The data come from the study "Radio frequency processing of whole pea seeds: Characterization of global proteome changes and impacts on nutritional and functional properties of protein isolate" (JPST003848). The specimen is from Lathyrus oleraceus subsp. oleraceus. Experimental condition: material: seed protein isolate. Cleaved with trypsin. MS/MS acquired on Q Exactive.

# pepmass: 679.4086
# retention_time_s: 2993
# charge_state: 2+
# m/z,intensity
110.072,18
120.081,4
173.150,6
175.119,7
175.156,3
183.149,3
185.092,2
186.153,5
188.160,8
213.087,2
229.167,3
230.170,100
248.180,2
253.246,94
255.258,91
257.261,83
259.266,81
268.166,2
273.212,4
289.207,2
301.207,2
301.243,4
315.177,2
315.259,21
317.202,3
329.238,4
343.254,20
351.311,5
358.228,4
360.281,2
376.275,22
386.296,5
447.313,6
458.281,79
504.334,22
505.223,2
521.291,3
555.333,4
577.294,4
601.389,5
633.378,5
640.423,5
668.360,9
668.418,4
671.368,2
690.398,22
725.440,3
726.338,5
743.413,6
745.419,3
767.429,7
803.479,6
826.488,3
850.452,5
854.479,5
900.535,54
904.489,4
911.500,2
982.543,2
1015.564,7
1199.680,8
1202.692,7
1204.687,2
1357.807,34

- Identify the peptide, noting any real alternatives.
  [TMT6plex]-IDPLGEGAK[TMT6plex]
Confidence in the match: 0.99

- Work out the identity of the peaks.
  y1	376.275
y2	447.313
y3	504.334
y4	633.378
y5	690.398
y6	803.479
y7	900.535
y8	1015.564
b1	343.254
b2	458.281
b3	555.333
b4	668.418
b5	725.440
b6	854.479
b7	911.500
b8	982.543
a1	315.259
a4	640.423
a6	826.488
p	1357.807
internal-PLG	268.166
intact tag	230.170

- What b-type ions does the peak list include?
  b1, b2, b3, b4, b5, b6, b7 and b8.

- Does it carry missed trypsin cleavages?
  Missed cleavages: none.

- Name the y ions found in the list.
  y1, y2, y3, y4, y5, y6, y7 and y8.